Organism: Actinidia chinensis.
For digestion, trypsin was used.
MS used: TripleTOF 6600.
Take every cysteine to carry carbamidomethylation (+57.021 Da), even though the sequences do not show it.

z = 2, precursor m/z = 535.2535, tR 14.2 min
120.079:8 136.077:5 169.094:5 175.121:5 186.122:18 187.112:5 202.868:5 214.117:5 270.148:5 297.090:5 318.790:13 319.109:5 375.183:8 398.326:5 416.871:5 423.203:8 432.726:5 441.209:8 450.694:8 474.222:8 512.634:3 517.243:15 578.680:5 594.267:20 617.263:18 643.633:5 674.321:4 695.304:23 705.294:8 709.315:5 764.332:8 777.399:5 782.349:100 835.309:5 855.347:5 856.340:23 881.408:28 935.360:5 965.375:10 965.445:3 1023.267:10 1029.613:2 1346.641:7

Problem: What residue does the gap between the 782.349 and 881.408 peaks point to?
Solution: Measured gap 99.059 versus residue mass 99.068: a match to valine (V).

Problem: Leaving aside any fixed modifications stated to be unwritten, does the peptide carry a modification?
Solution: No, none.

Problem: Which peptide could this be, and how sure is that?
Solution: TSVSTSSNMR
Est. probability: 99%

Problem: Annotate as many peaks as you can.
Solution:
y1: 175.121
b3-H2O: 270.148
b4: 375.183
y8++: 441.209
y5: 594.267
y6: 695.304
b8: 764.332
y7: 782.349
y8: 881.408

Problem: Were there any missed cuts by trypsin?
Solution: No.

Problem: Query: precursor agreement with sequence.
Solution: The error is +5.1 ppm relative to the theoretical m/z of 535.2508.

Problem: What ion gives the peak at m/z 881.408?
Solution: The peak at m/z 881.408 is assigned to y8, which represents the last 8 residues (VSTSSNMR), charge 1+.

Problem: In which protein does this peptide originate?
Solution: Auxilin-related protein (CEY00_Acc16602, A0A2R6QJK0), residues 766 to 775 (shared; other genes: 1).